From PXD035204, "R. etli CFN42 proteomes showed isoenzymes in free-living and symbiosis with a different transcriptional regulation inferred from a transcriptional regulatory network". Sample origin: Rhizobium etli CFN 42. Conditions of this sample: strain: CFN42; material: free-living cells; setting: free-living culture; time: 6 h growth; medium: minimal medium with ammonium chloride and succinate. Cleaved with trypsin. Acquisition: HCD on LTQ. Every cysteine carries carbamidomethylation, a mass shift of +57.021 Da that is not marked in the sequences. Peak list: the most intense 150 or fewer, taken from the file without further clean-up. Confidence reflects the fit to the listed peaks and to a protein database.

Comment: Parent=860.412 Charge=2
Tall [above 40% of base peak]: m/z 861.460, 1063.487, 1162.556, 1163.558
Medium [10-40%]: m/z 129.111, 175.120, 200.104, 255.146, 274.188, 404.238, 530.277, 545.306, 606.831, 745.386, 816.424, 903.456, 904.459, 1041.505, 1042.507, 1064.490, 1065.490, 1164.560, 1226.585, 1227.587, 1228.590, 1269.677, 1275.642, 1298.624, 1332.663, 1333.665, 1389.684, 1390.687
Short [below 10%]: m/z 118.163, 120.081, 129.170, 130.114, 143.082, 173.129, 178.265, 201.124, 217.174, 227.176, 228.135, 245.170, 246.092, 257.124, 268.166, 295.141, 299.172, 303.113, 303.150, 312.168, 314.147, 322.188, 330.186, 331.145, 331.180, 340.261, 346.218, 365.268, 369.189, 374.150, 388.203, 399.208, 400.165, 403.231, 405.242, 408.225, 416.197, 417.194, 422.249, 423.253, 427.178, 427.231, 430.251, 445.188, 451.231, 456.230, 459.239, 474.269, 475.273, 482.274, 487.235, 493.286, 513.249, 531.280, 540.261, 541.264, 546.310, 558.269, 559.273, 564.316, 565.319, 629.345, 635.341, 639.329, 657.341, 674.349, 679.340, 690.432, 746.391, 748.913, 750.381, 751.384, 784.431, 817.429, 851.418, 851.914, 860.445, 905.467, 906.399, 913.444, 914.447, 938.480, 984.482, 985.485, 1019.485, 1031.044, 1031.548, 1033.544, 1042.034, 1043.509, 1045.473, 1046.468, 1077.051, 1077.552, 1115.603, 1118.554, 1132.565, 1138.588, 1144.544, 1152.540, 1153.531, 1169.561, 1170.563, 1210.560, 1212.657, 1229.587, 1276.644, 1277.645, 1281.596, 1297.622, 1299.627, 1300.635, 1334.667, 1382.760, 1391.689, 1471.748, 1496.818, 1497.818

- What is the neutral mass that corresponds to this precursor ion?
  It is 1718.809 Da, since (m/z − 1.00728) × 2 gives that value.

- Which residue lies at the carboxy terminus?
  Arginine, i.e. R.

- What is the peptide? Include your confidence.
  AAGMGGIVCSAAEAAEVR
Match probability: 99%
Other contenders: none

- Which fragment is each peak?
  143.082 b(2), 175.120 y(1), 200.104 b(3), 228.135 int. GGI, 246.092 int. GMG, 274.188 y(2), 303.113 int. GMGG, 303.150 a(4), 331.145 b(4), 403.231 y(3), 417.194 a(6), 427.178 b(6)-18, 445.188 b(6), 474.269 y(4), 475.273 y(4) isotope, 530.277 a(7), 531.280 a(7) isotope, 540.261 b(7)-18, 541.264 b(7)-18 isotope, 545.306 y(5), 546.310 y(5) isotope, 558.269 b(7), 559.273 b(7) isotope, 629.345 a(8), 639.329 b(8)-18, 657.341 b(8), 674.349 y(6), 745.386 y(7), 746.391 y(7) isotope, 816.424 y(8), 817.429 y(8) isotope, 903.456 y(9), 904.459 y(9) isotope, 905.467 y(9) 2nd isotope, 1045.473 y(10)-18, 1063.487 y(10), 1064.490 y(10) isotope, 1065.490 y(10) 2nd isotope, 1144.544 y(11)-18, 1162.556 y(11), 1163.558 y(11) isotope, 1164.560 y(11) 2nd isotope, 1275.642 y(12), 1276.644 y(12) isotope, 1277.645 y(12) 2nd isotope, 1332.663 y(13), 1333.665 y(13) isotope, 1334.667 y(13) 2nd isotope, 1389.684 y(14), 1390.687 y(14) isotope, 1391.689 y(14) 2nd isotope

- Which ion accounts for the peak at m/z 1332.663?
  That's y(13) at m/z 1332.663, in other words the last 13 residues (GIVCSAAEAAEVR), charge 1+.

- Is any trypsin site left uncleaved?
  Zero.